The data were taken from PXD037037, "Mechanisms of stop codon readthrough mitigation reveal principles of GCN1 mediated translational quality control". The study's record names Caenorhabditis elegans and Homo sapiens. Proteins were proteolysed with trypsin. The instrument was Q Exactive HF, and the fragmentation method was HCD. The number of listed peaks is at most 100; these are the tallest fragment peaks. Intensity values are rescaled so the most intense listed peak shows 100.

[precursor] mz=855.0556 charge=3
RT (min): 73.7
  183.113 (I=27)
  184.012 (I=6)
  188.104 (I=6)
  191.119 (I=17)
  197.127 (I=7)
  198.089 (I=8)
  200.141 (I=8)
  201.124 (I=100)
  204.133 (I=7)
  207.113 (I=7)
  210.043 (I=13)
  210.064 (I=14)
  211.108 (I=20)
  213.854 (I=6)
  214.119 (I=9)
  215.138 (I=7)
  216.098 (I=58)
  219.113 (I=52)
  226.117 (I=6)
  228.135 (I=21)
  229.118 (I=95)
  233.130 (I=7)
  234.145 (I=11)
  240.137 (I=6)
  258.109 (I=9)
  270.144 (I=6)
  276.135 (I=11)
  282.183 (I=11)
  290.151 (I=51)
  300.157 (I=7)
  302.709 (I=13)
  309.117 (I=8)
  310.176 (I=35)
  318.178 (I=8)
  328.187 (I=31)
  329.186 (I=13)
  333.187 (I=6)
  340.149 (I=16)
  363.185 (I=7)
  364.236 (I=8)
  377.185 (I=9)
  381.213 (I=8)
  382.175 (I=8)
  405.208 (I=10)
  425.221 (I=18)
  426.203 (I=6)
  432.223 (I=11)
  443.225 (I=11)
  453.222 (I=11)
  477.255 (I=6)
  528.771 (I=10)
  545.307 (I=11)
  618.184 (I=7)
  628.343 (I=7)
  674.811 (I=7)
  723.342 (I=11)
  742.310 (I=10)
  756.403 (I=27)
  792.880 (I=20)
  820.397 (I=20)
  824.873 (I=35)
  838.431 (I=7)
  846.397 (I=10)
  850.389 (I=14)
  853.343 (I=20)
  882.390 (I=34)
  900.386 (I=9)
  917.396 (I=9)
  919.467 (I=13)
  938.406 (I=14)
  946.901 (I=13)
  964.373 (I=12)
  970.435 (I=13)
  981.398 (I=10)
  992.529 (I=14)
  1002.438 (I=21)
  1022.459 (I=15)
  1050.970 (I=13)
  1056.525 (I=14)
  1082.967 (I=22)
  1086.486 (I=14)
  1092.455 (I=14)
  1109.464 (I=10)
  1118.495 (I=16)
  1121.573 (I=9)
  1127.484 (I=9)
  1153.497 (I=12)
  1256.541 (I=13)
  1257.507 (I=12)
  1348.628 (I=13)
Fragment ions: y3 = 432.22; y4 = 545.31; y6 = 820.40; y7 = 919.47; y8 = 1056.53; y8++ = 528.77; y10 = 1348.63; y10++ = 674.81; y13++ = 824.87; y14++ = 882.39; y15++ = 946.90; y18++ = 1082.97; y19++ = 1118.50; b2 = 229.12; b3 = 328.19; y5-CH4SO = 628.34; y6-CH4SO = 756.40; y8-CH4SO = 992.53; y9-CH4SO = 1121.57; y11-H2O++ = 723.34; y13-CH4SO++ = 792.88; y14-CH4SO++ = 850.39; y15-NH3++ = 938.41; y16-NH3++ = 1002.44; y18-CH4SO++ = 1050.97; y19-CH4SO++ = 1086.49; y19-H2O++ = 1109.46; b2-H2O = 211.11; b3-H2O = 310.18; b4-H2O = 381.21; a2 = 201.12; int(AGS-H2O) = 198.09; int(AGS) = 216.10; int(VAG) = 228.14
Proposed peptide: EVVAGSQEN[Deamidated]GQDYEHVQM[Oxidation]LQER
Estimated confidence: 98%
Modified residues: deamidation on N9 and oxidation on M18
Chemical formula: C105H163N31O42S
Calculated mass: 2562.1293 Da
Error: +6.1 ppm
Matched intensity: 54%
Backbone bonds with an ion: 12 of 21
Protein match: Spectrin beta chain (unc-70, E0AHA7)
Protein's organism: Caenorhabditis elegans
Measured neutral mass: 2562.145 Da
Residues whose order the peaks leave open: E1-V2, G5-Q7, G10-D12, Y13-E14, Q17-M18, Q20-R22